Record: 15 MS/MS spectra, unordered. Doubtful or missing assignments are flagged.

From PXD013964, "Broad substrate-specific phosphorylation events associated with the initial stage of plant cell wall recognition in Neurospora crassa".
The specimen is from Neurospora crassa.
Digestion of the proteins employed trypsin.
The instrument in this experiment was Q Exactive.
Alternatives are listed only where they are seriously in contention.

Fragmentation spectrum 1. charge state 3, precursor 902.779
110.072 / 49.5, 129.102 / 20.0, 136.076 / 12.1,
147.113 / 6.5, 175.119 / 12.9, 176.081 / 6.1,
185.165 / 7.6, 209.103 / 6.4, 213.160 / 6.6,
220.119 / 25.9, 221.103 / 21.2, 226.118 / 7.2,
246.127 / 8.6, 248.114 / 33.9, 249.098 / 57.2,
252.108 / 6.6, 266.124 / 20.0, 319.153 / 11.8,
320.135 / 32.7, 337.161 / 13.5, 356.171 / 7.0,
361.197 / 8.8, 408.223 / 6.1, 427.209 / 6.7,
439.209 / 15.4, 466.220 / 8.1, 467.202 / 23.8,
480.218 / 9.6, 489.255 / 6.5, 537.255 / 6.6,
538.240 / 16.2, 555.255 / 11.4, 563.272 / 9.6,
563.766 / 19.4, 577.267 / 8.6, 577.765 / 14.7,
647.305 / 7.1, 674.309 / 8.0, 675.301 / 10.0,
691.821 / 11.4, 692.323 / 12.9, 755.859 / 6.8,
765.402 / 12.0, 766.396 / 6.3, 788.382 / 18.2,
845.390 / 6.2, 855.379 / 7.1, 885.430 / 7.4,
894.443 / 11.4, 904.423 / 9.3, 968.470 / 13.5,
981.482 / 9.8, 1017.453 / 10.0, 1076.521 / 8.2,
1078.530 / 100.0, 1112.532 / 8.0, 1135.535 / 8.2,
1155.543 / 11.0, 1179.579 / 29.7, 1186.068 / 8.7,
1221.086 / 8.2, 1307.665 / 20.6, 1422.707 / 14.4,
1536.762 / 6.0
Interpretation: QHAFAHIDNHLDKTPSEYIQWR (very high, 99%)
Fragment matches: 110.07: imm. H; 136.08: imm. Y; 175.12: y1; 209.10: int. HA; 248.11: b2-H2O; 249.10: b2-NH3; 252.11: int. NH; 266.12: b2; 319.15: b3-H2O; 320.14: b3-NH3; 337.16: b3; 356.17: int. HAF; 361.20: y2; 427.21: int. HAFA; 439.21: y6-NH3++; 466.22: b4-H2O; 467.20: b4-NH3; 480.22: int. HIDN; 489.26: y3; 537.26: b5-H2O; 538.24: b5-NH3; 577.27: b10-H2O++; 577.77: b10-NH3++; 674.31: b6-H2O; 675.30: b6-NH3; 691.82: b12-NH3++; 692.32: b6; 755.86: b13-NH3++; 765.40: y5; 788.38: b7-NH3; 885.43: y14-NH3++; 894.44: y6; 981.48: y7; 1017.45: b9-NH3; 1076.52: y17++; 1078.53: y8; 1179.58: y9; 1221.09: y20++; 1307.67: y10; 1422.71: y11

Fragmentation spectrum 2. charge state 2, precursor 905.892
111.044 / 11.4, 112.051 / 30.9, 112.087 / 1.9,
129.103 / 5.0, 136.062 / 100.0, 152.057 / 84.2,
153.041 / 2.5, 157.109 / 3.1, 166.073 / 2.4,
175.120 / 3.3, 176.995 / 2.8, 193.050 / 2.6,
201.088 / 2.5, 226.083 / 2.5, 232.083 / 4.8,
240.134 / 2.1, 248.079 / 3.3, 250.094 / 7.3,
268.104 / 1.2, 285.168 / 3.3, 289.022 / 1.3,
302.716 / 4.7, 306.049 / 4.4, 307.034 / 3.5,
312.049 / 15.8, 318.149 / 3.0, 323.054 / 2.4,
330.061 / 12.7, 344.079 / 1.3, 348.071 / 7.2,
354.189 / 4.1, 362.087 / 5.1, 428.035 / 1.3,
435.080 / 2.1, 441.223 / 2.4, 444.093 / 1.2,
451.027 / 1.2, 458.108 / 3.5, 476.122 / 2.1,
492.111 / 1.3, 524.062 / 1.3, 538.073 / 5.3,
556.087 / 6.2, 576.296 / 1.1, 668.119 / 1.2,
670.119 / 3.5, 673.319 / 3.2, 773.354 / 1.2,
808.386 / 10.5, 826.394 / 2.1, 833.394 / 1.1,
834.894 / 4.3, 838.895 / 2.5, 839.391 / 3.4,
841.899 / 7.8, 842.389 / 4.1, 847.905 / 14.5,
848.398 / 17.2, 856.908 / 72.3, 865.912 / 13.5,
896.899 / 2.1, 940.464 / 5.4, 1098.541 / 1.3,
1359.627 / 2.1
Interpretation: RQS[Phospho]SSSGTPGGGAGPGASGR (moderate, 80%) / another sequence or form (very low, 20%)
Fragment matches: 112.09: imm. R-NH3; 157.11: y1-H2O; 175.12: y1; 285.17: b2; 354.19: b3-H3PO4; 441.22: b4-H3PO4; 773.35: b8-H3PO4; 856.91: precursor-H3PO4++; 896.90: precursor-H2O++; 940.46: y12; 1098.54: y14; 1359.63: y17

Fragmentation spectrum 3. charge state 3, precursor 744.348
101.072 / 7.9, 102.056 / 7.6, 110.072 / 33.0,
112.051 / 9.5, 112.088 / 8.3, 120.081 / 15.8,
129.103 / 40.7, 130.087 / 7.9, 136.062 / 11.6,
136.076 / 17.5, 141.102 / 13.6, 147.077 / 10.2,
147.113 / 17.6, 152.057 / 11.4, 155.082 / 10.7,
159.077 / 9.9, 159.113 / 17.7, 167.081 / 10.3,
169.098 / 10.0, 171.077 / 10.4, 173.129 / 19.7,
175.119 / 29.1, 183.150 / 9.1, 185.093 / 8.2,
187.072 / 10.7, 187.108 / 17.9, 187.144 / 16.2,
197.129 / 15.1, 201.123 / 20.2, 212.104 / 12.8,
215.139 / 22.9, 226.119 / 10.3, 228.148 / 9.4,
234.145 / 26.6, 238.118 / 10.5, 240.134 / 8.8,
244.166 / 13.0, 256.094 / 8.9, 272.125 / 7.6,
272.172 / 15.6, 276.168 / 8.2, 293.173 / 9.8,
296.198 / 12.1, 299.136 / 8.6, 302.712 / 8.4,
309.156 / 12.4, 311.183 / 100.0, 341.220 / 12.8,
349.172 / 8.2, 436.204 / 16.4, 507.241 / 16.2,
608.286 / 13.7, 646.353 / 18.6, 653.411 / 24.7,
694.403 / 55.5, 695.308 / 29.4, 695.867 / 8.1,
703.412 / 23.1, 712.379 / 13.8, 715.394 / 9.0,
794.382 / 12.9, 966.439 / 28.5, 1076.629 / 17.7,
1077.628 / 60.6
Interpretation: LTVTLDS[Phospho]PATSVGDVSTASDSK (low, 60%) / LTVTLDSPATS[Phospho]VGDVSTASDSK (very low, 20%) / LTVTLDSPAT[Phospho]SVGDVSTASDSK (very low, 10%) / LTVT[Phospho]LDSPATSVGDVSTASDSK (very low, 5%)
Fragment matches for the leading candidate: 129.10: y1-H2O; 130.09: y1-NH3; 147.11: y1; 187.14: a2; 197.13: b2-H2O; 215.14: b2; 234.15: y2; 272.13: int. VGD; 296.20: b3-H2O; 349.17: y3; 436.20: y4; 507.24: y5; 608.29: y6; 794.38: y8; 966.44: y10

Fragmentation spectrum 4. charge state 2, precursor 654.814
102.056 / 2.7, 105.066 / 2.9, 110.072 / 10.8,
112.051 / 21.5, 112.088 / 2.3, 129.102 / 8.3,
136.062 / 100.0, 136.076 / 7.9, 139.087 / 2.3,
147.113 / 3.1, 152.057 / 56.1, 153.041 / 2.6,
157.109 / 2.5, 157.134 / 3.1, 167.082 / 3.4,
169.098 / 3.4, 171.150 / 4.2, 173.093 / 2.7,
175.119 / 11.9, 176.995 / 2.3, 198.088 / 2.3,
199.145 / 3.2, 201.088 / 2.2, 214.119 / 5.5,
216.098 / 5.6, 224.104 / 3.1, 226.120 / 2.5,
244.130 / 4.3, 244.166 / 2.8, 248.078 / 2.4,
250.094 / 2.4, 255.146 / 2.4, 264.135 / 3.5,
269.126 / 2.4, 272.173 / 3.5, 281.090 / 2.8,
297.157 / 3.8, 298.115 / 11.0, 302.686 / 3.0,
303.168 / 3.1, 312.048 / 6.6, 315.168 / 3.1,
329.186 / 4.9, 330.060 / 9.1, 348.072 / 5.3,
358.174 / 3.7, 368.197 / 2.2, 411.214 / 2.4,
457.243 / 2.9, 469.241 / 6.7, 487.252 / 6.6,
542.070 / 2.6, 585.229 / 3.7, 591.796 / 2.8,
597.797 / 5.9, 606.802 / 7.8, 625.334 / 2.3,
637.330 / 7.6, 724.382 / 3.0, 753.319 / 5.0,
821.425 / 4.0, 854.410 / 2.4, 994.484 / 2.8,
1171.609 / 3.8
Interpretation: VNTAAVPAPSSS[Phospho]K (low, 45%) / VNTAAVPAPSS[Phospho]SK (very low, 25%) / VNTAAVPAPS[Phospho]SSK (very low, 20%)
Fragment matches for the leading candidate: 129.10: y1-H2O; 147.11: y1; 214.12: b2; 297.16: b3-H2O; 303.17: y3-H3PO4; 315.17: b3; 368.20: b4-H2O; 457.24: b5; 487.25: y5-H3PO4; 585.23: y5; 753.32: y7

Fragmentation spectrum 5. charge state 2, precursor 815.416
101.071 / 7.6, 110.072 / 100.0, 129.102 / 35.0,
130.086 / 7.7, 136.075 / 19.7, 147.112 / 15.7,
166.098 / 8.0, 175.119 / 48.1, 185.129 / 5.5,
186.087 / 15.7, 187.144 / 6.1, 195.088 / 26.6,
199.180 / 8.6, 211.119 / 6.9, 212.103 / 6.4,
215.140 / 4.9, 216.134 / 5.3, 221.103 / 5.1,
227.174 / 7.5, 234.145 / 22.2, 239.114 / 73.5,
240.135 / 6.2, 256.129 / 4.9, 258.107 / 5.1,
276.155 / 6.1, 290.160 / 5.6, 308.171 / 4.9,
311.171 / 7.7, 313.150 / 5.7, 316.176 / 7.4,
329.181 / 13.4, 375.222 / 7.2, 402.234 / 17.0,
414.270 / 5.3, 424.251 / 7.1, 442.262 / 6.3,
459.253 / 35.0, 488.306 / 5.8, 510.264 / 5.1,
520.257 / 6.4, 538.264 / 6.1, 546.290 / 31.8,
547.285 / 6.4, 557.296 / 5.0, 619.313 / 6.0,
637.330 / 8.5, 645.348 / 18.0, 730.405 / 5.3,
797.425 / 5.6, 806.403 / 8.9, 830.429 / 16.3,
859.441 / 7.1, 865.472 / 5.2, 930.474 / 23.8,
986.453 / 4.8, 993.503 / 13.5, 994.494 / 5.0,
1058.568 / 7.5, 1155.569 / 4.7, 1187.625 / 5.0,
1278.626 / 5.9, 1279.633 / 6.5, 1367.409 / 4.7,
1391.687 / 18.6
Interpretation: HTIGEVYGQVSGPASK (very high, 99%)
Fragment matches: 101.07: imm. Q; 110.07: imm. H; 129.10: y1-H2O; 130.09: y1-NH3; 136.08: imm. Y; 147.11: y1; 186.09: int. GQ; 187.14: int. TI-CO; 211.12: a2; 215.14: int. TI; 216.13: y2-H2O; 221.10: b2-H2O; 234.15: y2; 239.11: b2; 256.13: int. PAS; 313.15: int. SGPA; 402.23: y4; 459.25: y5; 510.26: a5; 520.26: b5-H2O; 538.26: b5; 546.29: y6; 619.31: b6-H2O; 637.33: b6; 645.35: y7; 806.40: precursor-H2O++; 830.43: y9; 993.50: y10; 1278.63: y13; 1279.63: y13 isotope

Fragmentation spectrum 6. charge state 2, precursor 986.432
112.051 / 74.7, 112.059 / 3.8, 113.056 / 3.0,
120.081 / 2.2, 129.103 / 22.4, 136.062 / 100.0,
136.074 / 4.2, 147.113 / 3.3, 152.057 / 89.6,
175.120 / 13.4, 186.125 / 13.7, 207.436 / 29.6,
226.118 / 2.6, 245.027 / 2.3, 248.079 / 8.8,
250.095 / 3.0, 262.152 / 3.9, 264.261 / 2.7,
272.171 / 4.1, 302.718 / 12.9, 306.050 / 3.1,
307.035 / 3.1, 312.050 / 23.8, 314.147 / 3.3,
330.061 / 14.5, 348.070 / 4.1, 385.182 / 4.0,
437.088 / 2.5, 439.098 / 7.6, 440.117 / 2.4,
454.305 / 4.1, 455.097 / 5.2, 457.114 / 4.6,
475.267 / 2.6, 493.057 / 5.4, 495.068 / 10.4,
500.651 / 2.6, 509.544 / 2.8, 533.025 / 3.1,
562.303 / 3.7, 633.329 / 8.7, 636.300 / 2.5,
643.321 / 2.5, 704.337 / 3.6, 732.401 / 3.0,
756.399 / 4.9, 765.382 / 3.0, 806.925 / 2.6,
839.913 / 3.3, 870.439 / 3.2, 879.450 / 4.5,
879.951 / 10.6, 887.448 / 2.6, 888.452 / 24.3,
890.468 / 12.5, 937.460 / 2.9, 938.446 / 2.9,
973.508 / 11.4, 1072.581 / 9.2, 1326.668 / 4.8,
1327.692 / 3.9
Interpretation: YT[Phospho]GKGSQVT[Phospho]GTVASNVSR (low, 45%) / YTGKGS[Phospho]QVT[Phospho]GTVASNVSR (low, 40%)
Fragment matches for the leading candidate: 136.07: imm. Y; 175.12: y1; 262.15: y2; 475.27: y4; 562.30: y5; 633.33: y6; 704.34: b7-H3PO4; 732.40: y7; 890.47: y9; 937.46: precursor-H3PO4++; 973.51: y10-H3PO4; 1072.58: y11-H3PO4

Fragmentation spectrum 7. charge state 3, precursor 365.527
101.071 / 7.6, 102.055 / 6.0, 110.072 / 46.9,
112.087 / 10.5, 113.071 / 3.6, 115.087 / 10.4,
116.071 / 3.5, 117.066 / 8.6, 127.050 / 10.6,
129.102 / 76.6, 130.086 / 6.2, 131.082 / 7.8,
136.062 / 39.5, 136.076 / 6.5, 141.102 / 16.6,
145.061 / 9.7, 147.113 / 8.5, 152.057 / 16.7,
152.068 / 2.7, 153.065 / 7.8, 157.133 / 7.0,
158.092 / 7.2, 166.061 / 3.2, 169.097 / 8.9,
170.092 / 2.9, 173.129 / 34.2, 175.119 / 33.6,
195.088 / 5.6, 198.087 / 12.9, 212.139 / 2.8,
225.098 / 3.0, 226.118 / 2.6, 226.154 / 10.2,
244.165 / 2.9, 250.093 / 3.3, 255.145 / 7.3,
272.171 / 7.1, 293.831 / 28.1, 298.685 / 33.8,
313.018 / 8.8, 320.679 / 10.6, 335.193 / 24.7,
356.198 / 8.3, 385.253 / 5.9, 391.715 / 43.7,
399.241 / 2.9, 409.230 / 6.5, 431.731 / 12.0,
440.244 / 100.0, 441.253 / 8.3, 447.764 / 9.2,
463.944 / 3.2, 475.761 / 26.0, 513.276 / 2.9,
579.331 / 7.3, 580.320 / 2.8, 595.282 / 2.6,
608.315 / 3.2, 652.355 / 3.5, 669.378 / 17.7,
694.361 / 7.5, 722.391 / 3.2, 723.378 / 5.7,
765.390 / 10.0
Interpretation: GSAPADRPAPR (very high, 99%)
Fragment matches: 112.09: imm. R-NH3; 117.07: a2; 127.05: b2-H2O; 141.10: int. AP-CO; 145.06: b2; 158.09: y1-NH3; 169.10: int. AP; 175.12: y1; 198.09: b3-H2O; 255.15: y2-NH3; 272.17: y2; 293.83: y8+++; 298.69: y5++; 356.20: y6++; 391.72: y7++; 431.73: y8-NH3++; 440.24: y8++; 475.76: y9++; 579.33: y5-NH3; 608.32: int. PADRPA; 694.36: y6-NH3

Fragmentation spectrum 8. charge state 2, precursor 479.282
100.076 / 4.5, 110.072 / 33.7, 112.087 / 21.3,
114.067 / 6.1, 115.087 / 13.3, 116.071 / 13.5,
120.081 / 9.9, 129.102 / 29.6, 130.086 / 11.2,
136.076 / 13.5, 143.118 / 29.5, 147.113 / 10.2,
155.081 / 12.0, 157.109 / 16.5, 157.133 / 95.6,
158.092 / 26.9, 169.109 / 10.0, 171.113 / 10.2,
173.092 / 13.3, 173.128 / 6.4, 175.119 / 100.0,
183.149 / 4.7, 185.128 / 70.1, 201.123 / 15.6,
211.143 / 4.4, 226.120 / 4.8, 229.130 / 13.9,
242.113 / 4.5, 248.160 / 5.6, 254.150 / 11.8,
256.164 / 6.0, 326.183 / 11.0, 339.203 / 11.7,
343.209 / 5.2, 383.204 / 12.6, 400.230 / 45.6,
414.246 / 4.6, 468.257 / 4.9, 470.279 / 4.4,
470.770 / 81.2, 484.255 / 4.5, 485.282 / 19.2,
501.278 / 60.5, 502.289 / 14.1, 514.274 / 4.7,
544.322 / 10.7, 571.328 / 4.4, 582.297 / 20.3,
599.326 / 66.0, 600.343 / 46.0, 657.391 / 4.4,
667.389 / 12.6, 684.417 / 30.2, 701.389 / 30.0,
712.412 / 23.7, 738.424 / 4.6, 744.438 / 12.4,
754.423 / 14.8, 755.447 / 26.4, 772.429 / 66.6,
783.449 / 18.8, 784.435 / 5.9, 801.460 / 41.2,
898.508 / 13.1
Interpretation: RGSLANLAR (very high, 99%)
Fragment matches: 112.09: imm. R-NH3; 157.11: y1-H2O; 158.09: y1-NH3; 175.12: y1; 229.13: y2-NH3; 414.25: b4; 468.26: b5-NH3; 470.28: precursor-H2O++; 470.77: precursor-NH3++; 485.28: b5; 544.32: y5; 571.33: a6; 582.30: b6-NH3; 599.33: b6; 684.42: a7; 712.41: b7; 744.44: y7; 783.45: b8; 784.44: y8-NH3; 801.46: y8

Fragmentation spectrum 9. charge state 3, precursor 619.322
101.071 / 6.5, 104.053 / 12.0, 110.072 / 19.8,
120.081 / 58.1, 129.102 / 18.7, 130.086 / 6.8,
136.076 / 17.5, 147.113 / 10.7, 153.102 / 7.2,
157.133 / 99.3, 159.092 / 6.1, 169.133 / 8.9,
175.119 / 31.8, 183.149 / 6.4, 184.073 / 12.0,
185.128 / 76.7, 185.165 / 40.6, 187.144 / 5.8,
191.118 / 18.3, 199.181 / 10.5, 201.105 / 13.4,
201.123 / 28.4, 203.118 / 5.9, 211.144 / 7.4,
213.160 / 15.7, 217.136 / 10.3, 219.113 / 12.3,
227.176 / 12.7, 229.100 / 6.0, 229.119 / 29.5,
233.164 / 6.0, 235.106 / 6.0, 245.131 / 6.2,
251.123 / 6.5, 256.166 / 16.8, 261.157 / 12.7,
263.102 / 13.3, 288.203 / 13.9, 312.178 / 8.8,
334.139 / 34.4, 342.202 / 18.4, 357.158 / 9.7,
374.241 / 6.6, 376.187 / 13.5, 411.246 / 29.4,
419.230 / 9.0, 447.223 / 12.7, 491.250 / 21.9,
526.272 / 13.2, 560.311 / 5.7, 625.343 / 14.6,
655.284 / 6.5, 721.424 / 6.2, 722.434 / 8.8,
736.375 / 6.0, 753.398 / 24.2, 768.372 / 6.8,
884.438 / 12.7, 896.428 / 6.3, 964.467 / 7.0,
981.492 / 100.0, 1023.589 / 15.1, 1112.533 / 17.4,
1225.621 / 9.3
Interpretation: ALAFDILMPMQVDVHR (very high, 99%)
Fragment matches: 101.07: imm. Q; 104.05: imm. M; 110.07: imm. H; 120.08: imm. F; 157.13: a2; 175.12: y1; 185.13: b2; 191.12: int. AF-CO; 199.18: int. IL-CO; 201.11: int. MP-CO; 201.12: int. DI-CO; 217.14: int. LM-CO; 219.11: int. AF; 227.18: int. IL; 229.10: int. MP; 229.12: int. DI; 235.11: int. FD-CO; 245.13: int. LM; 256.17: b3; 263.10: int. FD; 312.18: y2; 334.14: int. AFD; 342.20: int. DIL; 357.16: int. PMQ; 376.19: int. FDI; 411.25: y3; 447.22: int. LAFD; 491.25: y8++; 526.27: y4; 625.34: y5; 736.38: y6-NH3; 753.40: y6; 884.44: y7; 964.47: y8-NH3; 981.49: y8; 1112.53: y9; 1225.62: y10

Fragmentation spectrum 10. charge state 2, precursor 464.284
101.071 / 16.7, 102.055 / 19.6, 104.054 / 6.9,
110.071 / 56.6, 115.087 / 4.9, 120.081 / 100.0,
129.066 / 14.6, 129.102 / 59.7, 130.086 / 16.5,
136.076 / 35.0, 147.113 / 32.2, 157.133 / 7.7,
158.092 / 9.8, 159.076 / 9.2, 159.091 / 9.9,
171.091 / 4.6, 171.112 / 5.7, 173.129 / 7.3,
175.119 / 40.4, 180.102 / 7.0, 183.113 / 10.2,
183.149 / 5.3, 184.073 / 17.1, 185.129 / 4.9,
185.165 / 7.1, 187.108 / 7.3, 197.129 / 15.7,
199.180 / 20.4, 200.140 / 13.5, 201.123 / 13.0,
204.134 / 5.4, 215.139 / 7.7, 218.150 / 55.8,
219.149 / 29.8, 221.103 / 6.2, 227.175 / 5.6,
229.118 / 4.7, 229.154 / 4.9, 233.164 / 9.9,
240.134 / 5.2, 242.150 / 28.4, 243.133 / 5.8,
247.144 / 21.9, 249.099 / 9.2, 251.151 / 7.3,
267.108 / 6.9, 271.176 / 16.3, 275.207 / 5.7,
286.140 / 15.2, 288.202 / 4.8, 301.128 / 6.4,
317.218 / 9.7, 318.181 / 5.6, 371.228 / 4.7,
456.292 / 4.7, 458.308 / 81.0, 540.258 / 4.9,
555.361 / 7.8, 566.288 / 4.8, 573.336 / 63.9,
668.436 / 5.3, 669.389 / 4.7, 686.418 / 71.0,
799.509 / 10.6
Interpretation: GAILDGLLR (very high, 99%)
Fragment matches: 101.07: a2; 129.07: b2; 158.09: y1-NH3; 175.12: y1; 242.15: b3; 271.18: y2-NH3; 286.14: int. LDG; 288.20: y2; 458.31: y4; 573.34: y5; 669.39: y6-NH3; 686.42: y6; 799.51: y7

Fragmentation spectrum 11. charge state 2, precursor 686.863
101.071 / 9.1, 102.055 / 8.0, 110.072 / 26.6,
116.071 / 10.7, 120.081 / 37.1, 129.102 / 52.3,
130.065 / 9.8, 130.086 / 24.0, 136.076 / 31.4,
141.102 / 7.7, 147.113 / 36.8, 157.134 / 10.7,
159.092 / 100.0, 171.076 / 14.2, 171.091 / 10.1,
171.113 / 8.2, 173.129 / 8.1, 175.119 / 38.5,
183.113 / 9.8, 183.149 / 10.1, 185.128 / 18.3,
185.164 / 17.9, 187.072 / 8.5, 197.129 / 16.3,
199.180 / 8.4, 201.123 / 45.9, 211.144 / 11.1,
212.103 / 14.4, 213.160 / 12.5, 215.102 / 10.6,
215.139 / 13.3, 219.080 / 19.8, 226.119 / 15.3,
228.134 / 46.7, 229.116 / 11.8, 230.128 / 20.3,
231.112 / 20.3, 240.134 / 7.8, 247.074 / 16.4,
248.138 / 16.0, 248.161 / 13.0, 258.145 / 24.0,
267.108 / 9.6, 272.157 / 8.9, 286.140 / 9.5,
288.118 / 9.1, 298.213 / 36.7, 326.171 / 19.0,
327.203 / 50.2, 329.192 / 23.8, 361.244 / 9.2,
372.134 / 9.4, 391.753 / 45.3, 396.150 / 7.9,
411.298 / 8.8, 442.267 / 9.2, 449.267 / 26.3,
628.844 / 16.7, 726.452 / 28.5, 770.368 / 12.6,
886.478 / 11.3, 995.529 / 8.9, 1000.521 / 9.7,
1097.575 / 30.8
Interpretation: QFPNC[Carbamidomethyl]PVEIIR (high, 90%)
Fragment matches: 101.07: a1; 102.06: imm. E; 120.08: imm. F; 175.12: y1; 248.14: a2; 726.45: y6; 886.48: y7; 1000.52: y8; 1097.58: y9

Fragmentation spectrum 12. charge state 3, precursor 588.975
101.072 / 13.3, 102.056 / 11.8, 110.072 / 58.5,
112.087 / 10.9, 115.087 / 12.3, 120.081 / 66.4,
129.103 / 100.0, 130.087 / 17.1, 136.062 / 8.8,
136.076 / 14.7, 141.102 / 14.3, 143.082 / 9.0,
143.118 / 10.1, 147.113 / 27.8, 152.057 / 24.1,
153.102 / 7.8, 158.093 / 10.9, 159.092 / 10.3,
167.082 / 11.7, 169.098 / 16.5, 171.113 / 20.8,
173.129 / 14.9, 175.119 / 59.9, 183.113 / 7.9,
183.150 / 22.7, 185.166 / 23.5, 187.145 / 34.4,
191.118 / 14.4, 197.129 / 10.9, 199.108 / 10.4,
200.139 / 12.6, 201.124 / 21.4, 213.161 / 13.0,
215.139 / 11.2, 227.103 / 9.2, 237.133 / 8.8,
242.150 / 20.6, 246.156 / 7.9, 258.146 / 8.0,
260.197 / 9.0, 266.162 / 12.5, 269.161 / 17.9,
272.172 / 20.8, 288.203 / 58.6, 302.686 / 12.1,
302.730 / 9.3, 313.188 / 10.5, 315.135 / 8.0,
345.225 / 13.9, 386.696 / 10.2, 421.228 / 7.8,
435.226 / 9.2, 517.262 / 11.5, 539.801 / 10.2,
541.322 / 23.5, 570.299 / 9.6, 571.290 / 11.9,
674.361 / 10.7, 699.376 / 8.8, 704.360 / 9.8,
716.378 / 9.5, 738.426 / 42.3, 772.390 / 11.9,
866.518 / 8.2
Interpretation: APS[Phospho]DIVVHKPGNVVPR (high, 90%)
Fragment matches: 110.07: imm. H; 112.09: imm. R-NH3; 141.10: a2; 158.09: y1-NH3; 169.10: b2; 175.12: y1; 272.17: y2; 313.19: int. NVV; 738.43: y7; 866.52: y8

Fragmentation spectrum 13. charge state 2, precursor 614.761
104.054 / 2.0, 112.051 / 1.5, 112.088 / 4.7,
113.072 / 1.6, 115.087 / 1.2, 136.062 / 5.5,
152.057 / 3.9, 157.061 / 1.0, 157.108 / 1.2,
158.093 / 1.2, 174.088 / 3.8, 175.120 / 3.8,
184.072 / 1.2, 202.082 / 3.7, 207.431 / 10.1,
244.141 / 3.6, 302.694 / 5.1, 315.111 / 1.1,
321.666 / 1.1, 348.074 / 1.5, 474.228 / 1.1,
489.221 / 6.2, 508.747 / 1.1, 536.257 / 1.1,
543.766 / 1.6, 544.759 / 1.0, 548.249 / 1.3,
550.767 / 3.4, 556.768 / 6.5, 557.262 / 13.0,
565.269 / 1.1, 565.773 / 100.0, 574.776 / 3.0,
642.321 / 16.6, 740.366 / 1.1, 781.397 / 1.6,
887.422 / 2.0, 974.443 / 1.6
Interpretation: NSMRPATES[Phospho]R (high, 90%) / NSMRPAT[Phospho]ESR (very low, 10%)
Fragment matches for the leading candidate: 104.05: imm. M; 112.09: imm. R-NH3; 157.11: y1-H2O; 158.09: y1-NH3; 174.09: a2; 175.12: y1; 184.07: b2-H2O; 202.08: b2; 244.14: y2-H3PO4; 315.11: b3-H2O; 321.67: y6-H3PO4++; 474.23: y4-H3PO4; 489.22: b4; 508.75: y9-H3PO4++; 565.77: precursor-H3PO4++; 642.32: y6-H3PO4

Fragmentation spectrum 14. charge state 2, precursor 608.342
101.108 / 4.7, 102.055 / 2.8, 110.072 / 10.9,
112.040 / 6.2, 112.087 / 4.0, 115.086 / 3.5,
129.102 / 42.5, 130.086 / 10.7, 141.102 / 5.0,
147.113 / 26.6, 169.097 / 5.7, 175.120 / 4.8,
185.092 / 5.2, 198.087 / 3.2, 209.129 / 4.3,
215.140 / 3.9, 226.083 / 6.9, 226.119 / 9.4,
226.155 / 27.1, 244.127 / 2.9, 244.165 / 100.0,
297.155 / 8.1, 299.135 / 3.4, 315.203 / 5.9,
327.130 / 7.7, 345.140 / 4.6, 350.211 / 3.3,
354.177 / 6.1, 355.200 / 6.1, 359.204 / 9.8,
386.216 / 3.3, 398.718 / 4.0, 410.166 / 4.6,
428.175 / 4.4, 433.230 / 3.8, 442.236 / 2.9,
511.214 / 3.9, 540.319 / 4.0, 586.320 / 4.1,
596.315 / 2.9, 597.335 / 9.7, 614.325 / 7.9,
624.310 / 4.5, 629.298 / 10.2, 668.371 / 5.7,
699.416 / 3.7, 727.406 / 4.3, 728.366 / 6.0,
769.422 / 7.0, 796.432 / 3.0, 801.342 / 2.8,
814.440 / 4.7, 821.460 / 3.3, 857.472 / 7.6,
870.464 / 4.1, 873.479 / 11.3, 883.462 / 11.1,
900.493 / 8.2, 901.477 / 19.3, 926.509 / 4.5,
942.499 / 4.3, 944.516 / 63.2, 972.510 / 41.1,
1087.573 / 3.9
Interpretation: TTRPASISSAPK (very high, 99%)
Fragment matches: 101.11: imm. K; 112.09: imm. R-NH3; 129.10: y1-H2O; 130.09: y1-NH3; 141.10: int. PA-CO; 147.11: y1; 169.10: int. PA; 185.09: b2-H2O; 226.16: y2-H2O; 244.17: y2; 315.20: y3; 355.20: b7-H2O++; 359.20: b3; 398.72: b8-H2O++; 442.24: b9-H2O++; 596.32: b6-H2O; 614.33: b6; 699.42: a7; 727.41: b7; 796.43: b8-H2O; 814.44: b8; 857.47: y9; 873.48: a9; 883.46: b9-H2O; 901.48: b9; 944.52: a10; 972.51: b10

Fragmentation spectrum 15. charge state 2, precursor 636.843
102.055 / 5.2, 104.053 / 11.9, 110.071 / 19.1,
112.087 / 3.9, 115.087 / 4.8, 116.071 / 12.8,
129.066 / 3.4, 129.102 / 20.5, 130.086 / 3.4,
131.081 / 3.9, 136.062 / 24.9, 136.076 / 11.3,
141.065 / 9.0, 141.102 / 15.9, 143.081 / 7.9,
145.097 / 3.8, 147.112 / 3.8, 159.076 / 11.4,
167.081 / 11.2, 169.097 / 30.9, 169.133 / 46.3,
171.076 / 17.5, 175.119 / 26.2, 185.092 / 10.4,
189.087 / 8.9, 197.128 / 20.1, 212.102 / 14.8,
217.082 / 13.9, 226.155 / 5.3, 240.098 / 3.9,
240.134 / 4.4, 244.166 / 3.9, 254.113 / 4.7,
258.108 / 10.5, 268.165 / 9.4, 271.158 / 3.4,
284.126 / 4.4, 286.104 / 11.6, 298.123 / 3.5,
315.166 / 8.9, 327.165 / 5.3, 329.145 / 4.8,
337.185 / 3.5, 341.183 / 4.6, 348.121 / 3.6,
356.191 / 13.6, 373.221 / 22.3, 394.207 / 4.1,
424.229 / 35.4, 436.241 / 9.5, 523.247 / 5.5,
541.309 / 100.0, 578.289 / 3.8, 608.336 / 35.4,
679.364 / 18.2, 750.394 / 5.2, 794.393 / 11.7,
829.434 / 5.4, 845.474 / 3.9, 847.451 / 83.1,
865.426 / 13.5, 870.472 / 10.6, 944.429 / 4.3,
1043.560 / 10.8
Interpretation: ASAPVPAATATTSK (very high, 99%)
Fragment matches: 129.10: y1-H2O; 130.09: y1-NH3; 131.08: a2; 141.07: b2-H2O; 147.11: y1; 159.08: b2; 212.10: b3-H2O; 240.13: int. PAA; 268.17: int. APV; 315.17: int. AATA; 327.17: b4; 341.18: int. PAAT; 424.23: y9++; 436.24: y4; 608.34: y6; 679.36: y7; 750.39: y8; 829.43: y9-H2O; 847.45: y9; 1043.56: y11